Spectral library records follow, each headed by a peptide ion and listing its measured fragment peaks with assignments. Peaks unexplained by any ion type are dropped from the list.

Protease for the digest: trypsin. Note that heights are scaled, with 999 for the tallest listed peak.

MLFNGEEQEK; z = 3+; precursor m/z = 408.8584
86.100 240 immonium L/I
102.057 448 immonium E
130.085 154 y1-NH3
147.116 221 y1
217.138 999 a2
245.135 343 b2
258.141 257 y2-H2O
276.159 152 y2
386.211 119 y3-H2O
387.185 171 y3-NH3
392.203 169 b3
515.239 397 y4-H2O
533.249 221 y4
563.259 72 b5
Posterior probability: 98%

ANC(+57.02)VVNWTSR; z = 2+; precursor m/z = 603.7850
158.095 57 a2
159.095 90 immonium W
169.064 116 b2-NH3
175.121 132 y1
186.090 251 b2
245.126 75 y2-NH3
260.108 109 internal-C(+57.02)V
262.153 108 y2
288.135 35 internal-WT
313.190 52 internal-VVN
318.125 36 a3
329.093 77 b3-NH3
346.121 223 b3
346.175 81 y3-NH3
359.173 33 internal-C(+57.02)VV
363.200 154 y3
374.151 30 internal-NC(+57.02)V
400.200 45 internal-VNW
473.220 25 internal-NC(+57.02)VV
532.249 58 y4-NH3
549.276 208 y4
646.291 128 y5-NH3
663.314 513 y5
744.377 49 y6-H2O
745.349 48 y6-NH3
762.383 999 y6
843.434 28 y7-H2O
861.451 450 y7
1003.468 26 y8-H2O
1021.479 352 y8
Posterior probability: 99%

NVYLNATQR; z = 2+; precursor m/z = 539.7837
175.121 100 y1
186.126 999 a2
214.119 240 b2
299.171 44 internal-LNA
303.179 107 y2
377.178 54 b3
387.201 94 y3-NH3
404.223 94 y3
475.258 146 y4
589.299 397 y5
685.355 62 y6-NH3
702.391 104 y6
848.432 66 y7-NH3
865.464 507 y7
Posterior probability: 99%